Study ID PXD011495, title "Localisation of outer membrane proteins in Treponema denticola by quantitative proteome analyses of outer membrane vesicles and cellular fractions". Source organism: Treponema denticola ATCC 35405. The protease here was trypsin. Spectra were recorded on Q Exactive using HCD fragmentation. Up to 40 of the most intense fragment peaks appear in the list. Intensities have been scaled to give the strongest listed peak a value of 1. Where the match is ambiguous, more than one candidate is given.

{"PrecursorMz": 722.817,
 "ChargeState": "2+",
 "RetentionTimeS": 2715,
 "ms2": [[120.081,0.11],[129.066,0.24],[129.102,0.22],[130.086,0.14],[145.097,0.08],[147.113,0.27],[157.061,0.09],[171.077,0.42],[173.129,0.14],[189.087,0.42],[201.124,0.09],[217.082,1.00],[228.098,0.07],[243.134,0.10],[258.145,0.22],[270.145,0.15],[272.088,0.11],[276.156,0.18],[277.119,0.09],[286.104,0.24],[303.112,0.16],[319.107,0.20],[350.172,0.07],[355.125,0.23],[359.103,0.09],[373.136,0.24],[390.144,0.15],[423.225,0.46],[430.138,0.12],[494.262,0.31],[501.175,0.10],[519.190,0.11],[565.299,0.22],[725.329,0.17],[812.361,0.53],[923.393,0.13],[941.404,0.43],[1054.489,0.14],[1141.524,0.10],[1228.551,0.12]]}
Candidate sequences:
  TDSSLESC(cam)AAFEK - 0.99
Mods: carbamidomethylation on C8 | Calculated mass: 1443.6188 Da | Explained intensity: 78% | Backbone bonds with an ion: 11 of 12 | Residues whose order the peaks leave open: T1-D2
Fragment matches:
120.08	imm(F)
129.10	y1-18
130.09	y1-17
147.11	y1
173.13	internal-SL-28
189.09	a2
201.12	internal-SL
217.08	b2
243.13	internal-LE
258.15	y2-18
276.16	y2
277.12	internal-FE
286.10	b3-18
303.11	internal-C(cam)AA
319.11	internal-SC(cam)A
373.14	b4-18
390.14	internal-SC(cam)AA
423.23	y3
494.26	y4
565.30	y5
725.33	y6
812.36	y7
923.39	y8-18
941.40	y8
1054.49	y9
1141.52	y10
1228.55	y11